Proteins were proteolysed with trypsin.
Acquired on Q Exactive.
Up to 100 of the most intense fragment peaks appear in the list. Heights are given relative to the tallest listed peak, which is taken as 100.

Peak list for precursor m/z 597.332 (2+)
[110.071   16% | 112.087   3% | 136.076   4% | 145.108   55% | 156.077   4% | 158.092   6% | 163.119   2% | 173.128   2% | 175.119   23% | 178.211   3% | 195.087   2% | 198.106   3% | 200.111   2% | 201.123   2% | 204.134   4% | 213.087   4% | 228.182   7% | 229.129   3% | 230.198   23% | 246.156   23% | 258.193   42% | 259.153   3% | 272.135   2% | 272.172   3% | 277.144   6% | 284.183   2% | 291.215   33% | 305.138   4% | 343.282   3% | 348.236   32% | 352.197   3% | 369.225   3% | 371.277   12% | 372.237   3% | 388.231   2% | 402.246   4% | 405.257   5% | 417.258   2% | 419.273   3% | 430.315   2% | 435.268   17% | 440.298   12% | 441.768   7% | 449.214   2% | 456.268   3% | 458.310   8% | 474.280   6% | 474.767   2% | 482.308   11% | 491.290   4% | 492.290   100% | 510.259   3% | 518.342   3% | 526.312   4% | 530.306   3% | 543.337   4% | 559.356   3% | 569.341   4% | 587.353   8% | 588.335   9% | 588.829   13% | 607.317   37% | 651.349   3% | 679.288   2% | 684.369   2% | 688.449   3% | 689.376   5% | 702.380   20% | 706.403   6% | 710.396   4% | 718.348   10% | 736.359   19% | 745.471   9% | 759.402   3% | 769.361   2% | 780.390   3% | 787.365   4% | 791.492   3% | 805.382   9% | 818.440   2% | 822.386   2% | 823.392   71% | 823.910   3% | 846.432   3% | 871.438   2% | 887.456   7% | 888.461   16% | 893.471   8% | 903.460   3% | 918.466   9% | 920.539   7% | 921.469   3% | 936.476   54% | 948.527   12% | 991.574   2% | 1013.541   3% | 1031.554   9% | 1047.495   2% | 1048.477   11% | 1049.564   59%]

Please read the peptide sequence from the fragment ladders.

With m/z 597.332 and charge 2+, the precursor has a neutral mass of 1192.649 Da.

y fragments, read from the C-terminus, starting with one water and one proton (19.018):
y1 291.215: +272.197 = K(+144.10)
y2 348.236: +57.021 = G
y3 435.268: +87.032 = S
y4 492.290: +57.022 = G
y5 607.317: +115.027 = D
y6 736.359: +129.042 = E
y7 823.392: +87.033 = S
y8 936.476: +113.084 = L/I
From the last y ion to the intact peptide (MH+): 257.18 = L/I with the terminal +144.10

The b-ion series, read from the N-terminus, with a start of 1.007 (one proton):
b1 258.193: +257.186 = L/I with the terminal +144.10
b2 371.277: +113.084 = L/I
b3 458.310: +87.033 = S
b4 587.353: +129.043 = E
b5 702.380: +115.027 = D
b6 759.402: +57.022 = G
b7 846.432: +87.030 = S
b8 903.460: +57.028 = G
Beyond the last b ion, up to the whole peptide (MH+, less water): 272.19 = K(+144.10)

It matches [iTRAQ4plex]-LLSEDGSGK[iTRAQ4plex], which is 1192.654 Da by calculation. These steps cannot tell L from I.

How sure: 99%
Marked peaks: 145.108 intact tag, 173.128 internal LS-CO, 201.123 internal LS, 230.198 a1, 258.193 b1, 291.215 y1, 343.282 a2, 348.236 y2, 371.277 b2, 417.258 y3-H2O, 430.315 a3, 435.268 y3, 440.298 b3-H2O, 458.310 b3, 474.280 y4-H2O, 492.290 y4, 559.356 a4, 569.341 b4-H2O, 587.353 b4, 588.335 prec-H2O 2+, 607.317 y5, 684.369 b5-H2O, 702.380 b5, 718.348 y6-H2O, 736.359 y6, 759.402 b6, 805.382 y7-H2O, 818.440 a7, 823.392 y7, 846.432 b7, 903.460 b8, 918.466 y8-H2O, 936.476 y8